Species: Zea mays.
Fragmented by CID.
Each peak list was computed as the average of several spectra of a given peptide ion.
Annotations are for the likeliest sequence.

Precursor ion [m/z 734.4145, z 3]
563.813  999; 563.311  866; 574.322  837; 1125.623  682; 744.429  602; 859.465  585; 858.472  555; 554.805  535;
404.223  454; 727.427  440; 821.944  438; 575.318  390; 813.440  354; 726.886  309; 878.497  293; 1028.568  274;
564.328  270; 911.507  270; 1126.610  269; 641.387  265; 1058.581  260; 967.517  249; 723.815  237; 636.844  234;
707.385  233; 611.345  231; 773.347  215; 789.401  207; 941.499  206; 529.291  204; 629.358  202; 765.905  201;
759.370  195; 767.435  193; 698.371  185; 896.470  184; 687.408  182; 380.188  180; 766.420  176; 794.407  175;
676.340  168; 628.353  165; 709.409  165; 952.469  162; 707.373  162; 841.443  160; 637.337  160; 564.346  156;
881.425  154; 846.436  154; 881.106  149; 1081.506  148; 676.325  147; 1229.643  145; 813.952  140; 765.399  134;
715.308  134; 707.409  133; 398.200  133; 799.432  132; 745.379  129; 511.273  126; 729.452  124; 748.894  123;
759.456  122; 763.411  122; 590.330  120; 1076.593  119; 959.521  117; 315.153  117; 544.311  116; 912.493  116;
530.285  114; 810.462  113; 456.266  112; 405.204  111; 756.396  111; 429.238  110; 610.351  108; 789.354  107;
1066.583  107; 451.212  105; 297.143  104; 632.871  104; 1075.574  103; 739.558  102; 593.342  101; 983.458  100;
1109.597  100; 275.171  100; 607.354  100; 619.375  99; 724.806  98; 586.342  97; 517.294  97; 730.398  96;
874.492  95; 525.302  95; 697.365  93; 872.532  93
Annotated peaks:
  404.223 y4
  517.294 y5
  574.322 y6
  687.408 y7
  744.429 y8
  858.472 y9
  1028.568 y11
  1125.623 y12
  563.311 y12 2+
  636.844 y13 2+
  529.291 b6
  628.353 b7
  727.427 b8
  1076.593 b11
  841.443 y9-NH3
  554.805 y12-NH3 2+
  511.273 b6-H2O
  610.351 b7-H2O
  709.409 b8-H2O
  810.462 b9-H2O
  911.507 b10-H2O
  1058.581 b11-H2O
  563.813 y12 2+ iso1
  575.318 y6 iso1
  637.337 y13 2+ iso1
  859.465 y9 iso1
  1126.610 y12 iso1
Candidate peptides:
#1 ISLGSAVVTTFPGLNGLGISAAR (firm)
Molecular formula: C98H165N27O30; Explained intensity: 47%; Bond coverage: 12 of 22